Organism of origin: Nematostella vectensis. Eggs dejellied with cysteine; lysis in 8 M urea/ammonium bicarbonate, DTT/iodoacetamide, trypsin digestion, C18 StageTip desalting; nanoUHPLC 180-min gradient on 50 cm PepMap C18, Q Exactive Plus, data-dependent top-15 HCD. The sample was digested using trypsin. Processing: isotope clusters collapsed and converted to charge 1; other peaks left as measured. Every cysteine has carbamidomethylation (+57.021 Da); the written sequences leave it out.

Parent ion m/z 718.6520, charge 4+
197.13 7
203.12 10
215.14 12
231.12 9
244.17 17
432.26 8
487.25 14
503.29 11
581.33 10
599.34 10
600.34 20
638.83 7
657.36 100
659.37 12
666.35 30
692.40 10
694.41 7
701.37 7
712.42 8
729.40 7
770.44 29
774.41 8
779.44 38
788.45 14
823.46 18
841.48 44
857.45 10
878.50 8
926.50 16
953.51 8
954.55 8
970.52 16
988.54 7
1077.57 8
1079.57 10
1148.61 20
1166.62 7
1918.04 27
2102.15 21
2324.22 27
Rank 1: EIKEVIELPVKHPELFEALGIDQPK [probable]
Modified residues: none
Intensity explained: 49%
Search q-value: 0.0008
Species: Nematostella vectensis
Observed mass: 2870.579 Da
Residues whose order the peaks leave open: E1-V5, E7-L8, P9-F16, E17-A18, D22-Q23, P24-K25
Peak annotations:
mz,ion
197.13,internal-PV
215.14,a2
244.17,y2
487.25,y4
581.33,b5-H2O
599.34,b5
600.34,y5
657.36,y6
694.41,b6-H2O
712.42,b6
770.44,y7
823.46,b7-H2O
954.55,b8
970.52,y9
1918.04,y17
2102.15,b18